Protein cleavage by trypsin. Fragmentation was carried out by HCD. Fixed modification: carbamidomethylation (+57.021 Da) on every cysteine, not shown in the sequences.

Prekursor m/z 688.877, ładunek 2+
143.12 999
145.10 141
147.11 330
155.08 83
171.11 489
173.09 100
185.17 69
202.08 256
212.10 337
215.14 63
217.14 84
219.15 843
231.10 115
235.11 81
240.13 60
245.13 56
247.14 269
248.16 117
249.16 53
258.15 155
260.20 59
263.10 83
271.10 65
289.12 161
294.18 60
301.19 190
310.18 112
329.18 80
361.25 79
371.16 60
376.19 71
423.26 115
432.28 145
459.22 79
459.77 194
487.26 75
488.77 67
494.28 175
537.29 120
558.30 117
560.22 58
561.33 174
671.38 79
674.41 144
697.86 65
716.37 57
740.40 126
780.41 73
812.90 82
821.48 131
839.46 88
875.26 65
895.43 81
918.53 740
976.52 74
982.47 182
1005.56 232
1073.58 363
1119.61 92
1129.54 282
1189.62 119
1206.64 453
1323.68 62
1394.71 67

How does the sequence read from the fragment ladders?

The precursor's neutral mass is 1375.739 Da, given m/z 688.877 and charge 2+.

Stepping through the y ions from the C-terminus, beginning from water plus a proton (19.018):
y1 147.11: +128.09 = K
y2 248.16: +101.05 = T
y3 361.25: +113.09 = L/I
y4 432.28: +71.03 = A
y5 561.33: +129.05 = E
y6 674.41: +113.08 = L/I
y7 821.48: +147.07 = F
y8 918.53: +97.05 = P
y9 1005.56: +87.03 = S
y10 1119.61: +114.05 = N
y11 1206.64: +87.03 = S
Subtract the last y ion from the whole peptide (MH+): 170.11 = perhaps A + V, or G + L/I (order unknown)

Take a proton (1.007) as the start and read the b series from the N-terminus:
b2 171.11: +170.10 = perhaps A + V, or G + L/I (order unknown)
b3 258.15: +87.04 = S
b5 459.22: +201.07 = perhaps N + S (order unknown)

From these steps alone: <gap 170.10>SNSPFLEALTK. I and L are not distinguished.

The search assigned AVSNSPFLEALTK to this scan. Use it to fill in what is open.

AV accounts for the 170.10 gap (calc. 170.106).
Calculated mass 1375.735 Da; observed 1375.739 Da.

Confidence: 99%
Marked peaks: 143.12 (a2), 918.53 (y8), 171.11 (b2), 1206.64 (y11), 147.11 (y1), 202.08 (internal-SN), 1005.56 (y9), 459.77 (y8++), 494.28 (y9-H2O++), 561.33 (y5), 289.12 (internal-SNS), 258.15 (b3), 432.28 (y4), 674.41 (y6), 821.48 (y7), 1189.62 (y11-NH3), 248.16 (y2), 558.30 (internal-PFLEA), 1119.61 (y10), 217.14 (internal-PF-CO), 671.38 (internal-PFLEAL), 459.22 (b5), 361.25 (y3), 487.26 (internal-PFLE), 271.10 (internal-SNS-H2O), 215.14 (internal-LT), 240.13 (b3-H2O), 245.13 (internal-PF)